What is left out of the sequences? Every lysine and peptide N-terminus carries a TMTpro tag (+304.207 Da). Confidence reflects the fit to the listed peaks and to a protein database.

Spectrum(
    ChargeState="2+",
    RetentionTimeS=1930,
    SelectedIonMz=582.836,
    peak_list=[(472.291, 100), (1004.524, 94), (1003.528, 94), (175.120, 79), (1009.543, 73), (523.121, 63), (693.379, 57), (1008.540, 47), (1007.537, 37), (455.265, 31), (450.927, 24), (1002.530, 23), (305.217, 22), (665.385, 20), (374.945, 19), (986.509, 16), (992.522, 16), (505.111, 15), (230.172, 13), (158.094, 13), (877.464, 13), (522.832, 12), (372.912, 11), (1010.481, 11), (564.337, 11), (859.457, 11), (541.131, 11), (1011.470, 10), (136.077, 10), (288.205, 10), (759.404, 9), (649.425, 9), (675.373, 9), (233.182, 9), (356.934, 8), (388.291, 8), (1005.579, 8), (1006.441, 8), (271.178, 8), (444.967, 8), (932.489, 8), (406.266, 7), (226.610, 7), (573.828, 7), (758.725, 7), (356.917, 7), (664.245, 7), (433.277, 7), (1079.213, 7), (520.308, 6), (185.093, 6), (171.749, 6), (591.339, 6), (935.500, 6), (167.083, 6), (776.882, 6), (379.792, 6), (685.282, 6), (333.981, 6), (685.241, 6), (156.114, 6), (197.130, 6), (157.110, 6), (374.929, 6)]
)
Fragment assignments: 175.120 (y1), 288.205 (y2), 472.291 (y4), 759.404 (y7), 406.266 (b1), 564.337 (b3), 693.379 (b4), 877.464 (b6), 157.110 (y1-H2O), 158.094 (y1-NH3), 271.178 (y2-NH3), 455.265 (y4-NH3), 675.373 (b4-H2O), 859.457 (b6-H2O), 665.385 (a4), 573.828 (prec-H2O^2), 305.217 (intact tag)
Best hit: TGTEPSLR - 0.95
Mods: only the fixed ones
Chemical formula: C43[13C]7H86N12[15N]2O17
Bond coverage: 5 of 7
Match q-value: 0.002
From protein: Alpha-N-acetylneuraminide alpha-2,8-sialyltransferase (St8sia1, Q64687)
Location: 226-233
Protein's organism: Mus musculus
Precursor neutral mass: 1163.657 Da
Residues whose order the peaks leave open: G2-T3, P5-S6

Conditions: In terms of species, the sample is from Mus musculus. The sample: run type: fraction series; material: cerebellum; fraction: 42. Protease used: trypsin. The instrument was Orbitrap Exploris 480, and the fragmentation method was HCD.